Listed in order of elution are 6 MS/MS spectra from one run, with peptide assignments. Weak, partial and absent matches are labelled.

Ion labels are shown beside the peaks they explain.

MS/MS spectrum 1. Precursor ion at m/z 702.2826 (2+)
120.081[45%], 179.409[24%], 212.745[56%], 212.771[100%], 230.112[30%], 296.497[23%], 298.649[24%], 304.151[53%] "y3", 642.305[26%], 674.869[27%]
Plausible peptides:
* YGLSGC(+57.02)C(+57.02)SQSGVE - 50%
* something unlisted - 50%
Observed mass: 1402.551 Da

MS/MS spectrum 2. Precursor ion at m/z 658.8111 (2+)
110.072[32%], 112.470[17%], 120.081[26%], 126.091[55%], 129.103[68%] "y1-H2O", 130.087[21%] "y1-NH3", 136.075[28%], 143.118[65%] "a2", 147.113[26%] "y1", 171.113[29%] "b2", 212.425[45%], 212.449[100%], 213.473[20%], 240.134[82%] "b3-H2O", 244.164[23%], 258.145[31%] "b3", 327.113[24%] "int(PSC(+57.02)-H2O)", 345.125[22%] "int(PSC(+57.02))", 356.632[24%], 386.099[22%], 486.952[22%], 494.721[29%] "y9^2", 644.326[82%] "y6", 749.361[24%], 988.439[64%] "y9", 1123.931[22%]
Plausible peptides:
* GLSAPSC(+57.02)PGLDDK - 90%
Formula: C54H89N15O21S
Protein: Perilipin-1 (Plin1, Q8CGN5)
Location: 458-470
Organism: Mus musculus
Observed mass: 1315.608 Da

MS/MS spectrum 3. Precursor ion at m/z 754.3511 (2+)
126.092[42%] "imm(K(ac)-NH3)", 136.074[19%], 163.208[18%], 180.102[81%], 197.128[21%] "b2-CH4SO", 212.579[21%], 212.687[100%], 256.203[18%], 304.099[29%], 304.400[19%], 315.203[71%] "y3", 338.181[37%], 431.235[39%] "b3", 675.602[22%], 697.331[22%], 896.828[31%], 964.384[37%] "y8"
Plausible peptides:
* LM(+15.99)K(+42.01)IC(+57.02)MNEDPAK - 85%
* something unlisted - 15%
Formula: C62H106N16O21S3
Protein: Scaffold protein ILK (Ilk, O55222)
Location: 424-435
Organism: Mus musculus
Observed mass: 1506.688 Da

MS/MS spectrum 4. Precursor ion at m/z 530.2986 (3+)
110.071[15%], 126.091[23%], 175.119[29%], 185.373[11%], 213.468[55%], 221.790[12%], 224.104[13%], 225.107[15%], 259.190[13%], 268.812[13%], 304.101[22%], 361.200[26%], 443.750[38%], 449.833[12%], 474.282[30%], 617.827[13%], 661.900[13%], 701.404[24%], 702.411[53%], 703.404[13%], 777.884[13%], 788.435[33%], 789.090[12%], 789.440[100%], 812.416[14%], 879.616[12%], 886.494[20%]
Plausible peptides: no peptide assigned
Observed mass: 1587.874 Da

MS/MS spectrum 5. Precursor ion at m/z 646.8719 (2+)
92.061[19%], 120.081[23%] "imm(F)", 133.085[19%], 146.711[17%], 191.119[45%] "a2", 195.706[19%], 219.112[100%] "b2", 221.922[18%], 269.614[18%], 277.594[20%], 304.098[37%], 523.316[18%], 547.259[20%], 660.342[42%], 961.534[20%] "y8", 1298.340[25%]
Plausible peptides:
* FALPYIRDVAK - 50%
* something unlisted - 50%
Observed mass: 1291.729 Da

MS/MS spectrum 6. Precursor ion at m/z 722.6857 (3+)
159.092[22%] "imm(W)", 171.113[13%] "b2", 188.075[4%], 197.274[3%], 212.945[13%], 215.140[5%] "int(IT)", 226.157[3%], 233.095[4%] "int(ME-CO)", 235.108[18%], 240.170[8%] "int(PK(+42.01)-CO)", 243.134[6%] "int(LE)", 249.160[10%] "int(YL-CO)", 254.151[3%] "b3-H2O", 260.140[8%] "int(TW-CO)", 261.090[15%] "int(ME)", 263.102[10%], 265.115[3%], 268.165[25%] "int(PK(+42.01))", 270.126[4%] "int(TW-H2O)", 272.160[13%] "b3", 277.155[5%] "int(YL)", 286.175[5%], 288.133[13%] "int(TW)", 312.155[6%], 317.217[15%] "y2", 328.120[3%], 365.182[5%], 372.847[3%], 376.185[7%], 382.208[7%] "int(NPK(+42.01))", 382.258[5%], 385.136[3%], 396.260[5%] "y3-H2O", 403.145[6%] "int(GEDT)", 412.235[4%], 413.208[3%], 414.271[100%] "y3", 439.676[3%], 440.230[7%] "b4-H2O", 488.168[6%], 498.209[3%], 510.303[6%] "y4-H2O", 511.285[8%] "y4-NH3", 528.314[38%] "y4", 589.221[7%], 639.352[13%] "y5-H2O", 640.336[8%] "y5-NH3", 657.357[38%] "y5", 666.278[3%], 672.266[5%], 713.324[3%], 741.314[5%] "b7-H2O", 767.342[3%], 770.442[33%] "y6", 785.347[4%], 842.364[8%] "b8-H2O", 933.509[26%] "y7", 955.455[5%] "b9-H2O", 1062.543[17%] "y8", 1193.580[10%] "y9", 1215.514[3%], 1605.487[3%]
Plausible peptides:
* GITWGEDTLMEYLENPK(+42.01)K - 99%
Formula: C97H148N22O32S
Protein: Cytochrome c, somatic (Cycs, P62897)
Location: 57-74
Organism: Mus musculus
Observed mass: 2165.035 Da

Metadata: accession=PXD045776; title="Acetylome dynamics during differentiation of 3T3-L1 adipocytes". The sample under study is from Mus musculus. Sample conditions: strain: 3T3-L1; material: differentiating adipocyte cells; extract: acetyl-lysine peptide immunoaffinity enrichment. Proteolysis was carried out with trypsin. Spectra were acquired on Q Exactive HF.